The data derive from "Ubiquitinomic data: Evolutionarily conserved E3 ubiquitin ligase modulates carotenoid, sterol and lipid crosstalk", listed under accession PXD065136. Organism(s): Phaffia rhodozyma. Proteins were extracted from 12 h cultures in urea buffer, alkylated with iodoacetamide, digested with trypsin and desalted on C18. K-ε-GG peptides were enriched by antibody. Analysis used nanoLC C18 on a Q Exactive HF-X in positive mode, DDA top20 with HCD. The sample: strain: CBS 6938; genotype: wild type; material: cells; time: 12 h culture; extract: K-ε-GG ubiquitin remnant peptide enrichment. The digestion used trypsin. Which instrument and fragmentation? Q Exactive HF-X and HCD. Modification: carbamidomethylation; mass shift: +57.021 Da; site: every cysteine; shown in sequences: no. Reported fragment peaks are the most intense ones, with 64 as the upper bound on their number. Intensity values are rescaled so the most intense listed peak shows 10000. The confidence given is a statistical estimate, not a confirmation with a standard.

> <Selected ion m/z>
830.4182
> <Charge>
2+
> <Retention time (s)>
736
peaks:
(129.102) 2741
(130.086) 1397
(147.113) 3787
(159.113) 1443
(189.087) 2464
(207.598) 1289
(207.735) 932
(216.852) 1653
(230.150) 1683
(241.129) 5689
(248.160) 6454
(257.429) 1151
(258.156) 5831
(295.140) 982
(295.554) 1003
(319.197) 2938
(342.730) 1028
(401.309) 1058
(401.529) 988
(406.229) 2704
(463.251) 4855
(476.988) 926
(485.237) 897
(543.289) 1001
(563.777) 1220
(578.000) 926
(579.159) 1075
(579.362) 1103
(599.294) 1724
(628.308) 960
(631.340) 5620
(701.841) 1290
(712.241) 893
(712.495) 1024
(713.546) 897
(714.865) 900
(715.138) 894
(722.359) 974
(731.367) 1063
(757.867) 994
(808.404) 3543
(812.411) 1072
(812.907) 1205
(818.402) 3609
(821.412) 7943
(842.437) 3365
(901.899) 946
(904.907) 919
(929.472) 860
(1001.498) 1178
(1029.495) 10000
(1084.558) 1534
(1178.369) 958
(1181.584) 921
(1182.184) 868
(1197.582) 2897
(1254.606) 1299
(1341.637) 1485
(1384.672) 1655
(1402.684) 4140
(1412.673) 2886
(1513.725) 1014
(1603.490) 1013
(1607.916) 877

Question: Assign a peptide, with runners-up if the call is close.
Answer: TRPTSTSSPNPAGSATK
Estimated confidence: confident

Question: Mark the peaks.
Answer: 129.102 y1-H2O, 130.086 y1-NH3, 147.113 y1, 189.087 internal TS, 230.150 y2-H2O, 241.129 b2-NH3, 248.160 y2, 258.156 b2, 319.197 y3, 406.229 y4, 463.251 y5, 485.237 internal PAGSAT, 543.289 b5, 563.777 b11++, 599.294 b12++, 631.340 y7, 701.841 y15++, 731.367 b7, 818.402 b8, 821.412 p-H2O++, 842.437 y9, 929.472 y10, 1001.498 a10, 1029.495 b10, 1197.582 b12, 1254.606 b13, 1341.637 b14, 1384.672 y15-H2O, 1402.684 y15, 1412.673 b15, 1513.725 b16

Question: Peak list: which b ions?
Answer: b2, b5, b7, b8, b10, b11, b12, b13, b14, b15 and b16.

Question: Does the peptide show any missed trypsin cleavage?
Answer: The peptide contains none.

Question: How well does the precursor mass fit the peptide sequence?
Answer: Taking 830.4185 as the calculated m/z, the error equals -0.3 ppm.